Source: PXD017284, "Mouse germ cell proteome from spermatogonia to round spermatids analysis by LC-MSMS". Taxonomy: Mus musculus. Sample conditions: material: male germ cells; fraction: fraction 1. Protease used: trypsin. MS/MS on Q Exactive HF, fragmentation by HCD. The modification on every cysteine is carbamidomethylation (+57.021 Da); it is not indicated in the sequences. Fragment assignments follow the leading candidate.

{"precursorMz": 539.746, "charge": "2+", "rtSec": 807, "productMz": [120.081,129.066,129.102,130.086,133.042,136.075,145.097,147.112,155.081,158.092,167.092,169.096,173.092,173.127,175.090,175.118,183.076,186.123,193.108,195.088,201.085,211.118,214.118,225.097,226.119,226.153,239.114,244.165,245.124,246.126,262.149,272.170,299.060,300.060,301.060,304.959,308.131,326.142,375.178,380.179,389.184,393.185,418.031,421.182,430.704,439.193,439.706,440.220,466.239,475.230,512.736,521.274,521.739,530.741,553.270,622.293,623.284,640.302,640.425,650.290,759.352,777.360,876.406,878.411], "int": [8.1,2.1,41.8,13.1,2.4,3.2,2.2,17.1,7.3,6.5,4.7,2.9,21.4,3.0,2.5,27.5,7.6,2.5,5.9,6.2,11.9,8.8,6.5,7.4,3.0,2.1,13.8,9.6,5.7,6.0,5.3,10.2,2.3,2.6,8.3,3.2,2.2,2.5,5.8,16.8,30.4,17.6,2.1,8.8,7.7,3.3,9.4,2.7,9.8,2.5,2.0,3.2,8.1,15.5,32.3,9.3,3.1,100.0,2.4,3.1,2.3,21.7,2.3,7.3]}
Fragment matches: y1 = 175.118, y2 = 262.149, y4 = 466.239, y5 = 553.270, y6 = 640.302, y7 = 777.360, y7++ = 389.184, y8 = 878.411, y8++ = 439.706, y9++ = 475.230, b2 = 201.085, b4 = 439.193, y1-NH3 = 158.092, y2-NH3 = 245.124, y6-H2O = 622.293, y6-NH3 = 623.284, y7-H2O = 759.352, y7-H2O++ = 380.179, y8-H2O++ = 430.704, b2-H2O = 183.076, b4-H2O = 421.182, a2 = 173.092, prec-H2O++ = 530.741, internal-TH-CO = 211.118, internal-HS = 225.097, internal-TH = 239.114, internal-THS-H2O = 308.131, internal-THS = 326.142, imm F = 120.081
Likeliest peptide: EATHSSGFSR (firm, 99%)
Modified residues: none
Calculated mass: 1077.4839 Da
Explained intensity: 65%
Protein match: Mitotic checkpoint serine/threonine-protein kinase BUB1 beta (Bub1b, Q9Z1S0)
Position in protein: 667-676
Observed mass: 1077.477 Da
Order not shown by the fragments: G7-F8